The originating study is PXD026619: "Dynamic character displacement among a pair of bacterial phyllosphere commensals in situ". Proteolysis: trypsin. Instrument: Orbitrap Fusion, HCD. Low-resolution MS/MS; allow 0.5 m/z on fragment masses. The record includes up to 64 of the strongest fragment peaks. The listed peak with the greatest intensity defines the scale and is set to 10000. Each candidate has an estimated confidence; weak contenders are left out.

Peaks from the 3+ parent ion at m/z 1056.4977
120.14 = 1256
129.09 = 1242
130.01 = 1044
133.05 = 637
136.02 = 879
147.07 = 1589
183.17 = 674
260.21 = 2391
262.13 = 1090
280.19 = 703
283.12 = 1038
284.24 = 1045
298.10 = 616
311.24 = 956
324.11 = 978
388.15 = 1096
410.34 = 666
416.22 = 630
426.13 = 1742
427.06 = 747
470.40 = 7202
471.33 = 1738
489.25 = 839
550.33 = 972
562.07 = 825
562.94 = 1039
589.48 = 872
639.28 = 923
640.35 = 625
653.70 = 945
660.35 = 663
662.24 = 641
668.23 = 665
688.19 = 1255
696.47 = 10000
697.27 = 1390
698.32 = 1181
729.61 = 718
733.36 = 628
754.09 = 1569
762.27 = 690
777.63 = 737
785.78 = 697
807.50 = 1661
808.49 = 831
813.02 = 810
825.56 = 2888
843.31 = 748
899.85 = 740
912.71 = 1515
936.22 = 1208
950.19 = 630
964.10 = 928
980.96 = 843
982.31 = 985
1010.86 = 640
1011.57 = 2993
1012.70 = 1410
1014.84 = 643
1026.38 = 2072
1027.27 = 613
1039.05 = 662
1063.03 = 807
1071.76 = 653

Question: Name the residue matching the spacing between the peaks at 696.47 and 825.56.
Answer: gap=129.09; residue=glutamate (E); residue mass=129.04

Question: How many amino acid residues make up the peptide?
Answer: The peptide has 26 residues.

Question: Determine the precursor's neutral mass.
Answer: Multiplying (m/z − 1.00728) by 3 gives a neutral mass of 3166.471 Da.

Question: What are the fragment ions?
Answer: y1 +K 147.07 | y2 +L 260.21 | y4 +PI 470.40 | y6 +PE 696.47 | y7 +E 825.56 | y8 +W 1011.57 | y12 2+ 729.61 | y18 2+ 1071.76 | b2 +FY 311.24 | b3 +D 426.13 | b5 +LE 668.23 | b8 +KDD 1026.38 | b11 2+ +PVT 662.24 | b15 2+ 936.22 | y1-H2O 129.09 | y7-H2O 807.50 | a2 283.12 | Imm-F 120.14 | Imm-Y 136.02 | y4 M+1 471.33 | y6 M+1 697.27 | y8 M+1 1012.70 | b8 M+1 1027.27

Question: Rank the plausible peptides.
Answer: FYDLEKDDPVTC(+57.02)INC(+57.02)GTQWEPEPILK
Match probability: 99%
Next best: none

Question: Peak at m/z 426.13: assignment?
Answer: m/z 426.13 is assigned as b3, that is, the first 3 residues (FYD), charge 1+.

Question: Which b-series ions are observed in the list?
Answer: b2, b3, b5, b8, b11 and b15.

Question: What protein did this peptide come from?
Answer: TIGR02300 family protein (HKX05_18835, A0A147HS69, Sphingomonas sanguinis), residues 19 to 44 (other genes whose proteins hold it: 1).